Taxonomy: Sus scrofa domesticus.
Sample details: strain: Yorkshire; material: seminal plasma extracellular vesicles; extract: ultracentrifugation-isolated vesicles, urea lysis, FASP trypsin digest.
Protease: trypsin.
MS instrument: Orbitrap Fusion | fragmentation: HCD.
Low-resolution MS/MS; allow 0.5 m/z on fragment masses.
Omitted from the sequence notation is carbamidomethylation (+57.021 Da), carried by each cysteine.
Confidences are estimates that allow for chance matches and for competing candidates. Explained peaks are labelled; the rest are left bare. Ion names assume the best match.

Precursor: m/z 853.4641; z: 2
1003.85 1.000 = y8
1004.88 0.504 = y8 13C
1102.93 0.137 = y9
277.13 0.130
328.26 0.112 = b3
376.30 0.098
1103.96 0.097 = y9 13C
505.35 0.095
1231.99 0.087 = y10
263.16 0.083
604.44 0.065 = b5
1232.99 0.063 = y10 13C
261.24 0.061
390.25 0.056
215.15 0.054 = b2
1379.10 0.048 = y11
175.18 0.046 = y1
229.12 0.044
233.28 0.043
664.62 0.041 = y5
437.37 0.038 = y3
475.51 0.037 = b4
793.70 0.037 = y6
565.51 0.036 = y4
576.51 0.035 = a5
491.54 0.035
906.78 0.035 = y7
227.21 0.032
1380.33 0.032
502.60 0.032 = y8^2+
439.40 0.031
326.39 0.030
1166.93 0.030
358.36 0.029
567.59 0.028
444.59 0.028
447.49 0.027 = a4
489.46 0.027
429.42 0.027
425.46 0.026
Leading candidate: VN(deam)LFEVPLEVQYVR, probability 0.98
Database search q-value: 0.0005 | Order not fixed by the main ion series: V1-N2, Y12-V13